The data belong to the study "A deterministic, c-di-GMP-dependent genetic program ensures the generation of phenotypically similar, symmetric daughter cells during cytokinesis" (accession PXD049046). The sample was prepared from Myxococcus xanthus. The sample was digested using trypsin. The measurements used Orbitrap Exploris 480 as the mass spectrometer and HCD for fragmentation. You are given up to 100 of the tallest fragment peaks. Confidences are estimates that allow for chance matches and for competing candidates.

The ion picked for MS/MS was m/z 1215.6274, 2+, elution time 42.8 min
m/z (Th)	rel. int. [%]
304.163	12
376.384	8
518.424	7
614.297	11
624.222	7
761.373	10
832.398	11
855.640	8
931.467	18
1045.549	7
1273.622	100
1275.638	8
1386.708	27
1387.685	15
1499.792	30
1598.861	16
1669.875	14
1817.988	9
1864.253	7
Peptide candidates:
  EVWQAFAVLLPVQSVGVMGDER	strong, 90%
PTMs: none | Theoretical neutral mass: 2429.2413 Da | Precursor mass error: -0.4 ppm | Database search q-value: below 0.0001 | Protein: GMP synthase [glutamine-hydrolyzing] (guaA, A0AAE6G0N5) | Location: 435-456 | Measured neutral mass: 2429.240 Da
What each peak is: 304.16: y2+, 1273.62: y12+, 1386.71: y13+, 1499.79: y14+, 1598.86: y15+, 614.30: b5+, 832.40: b7+, 931.47: b8+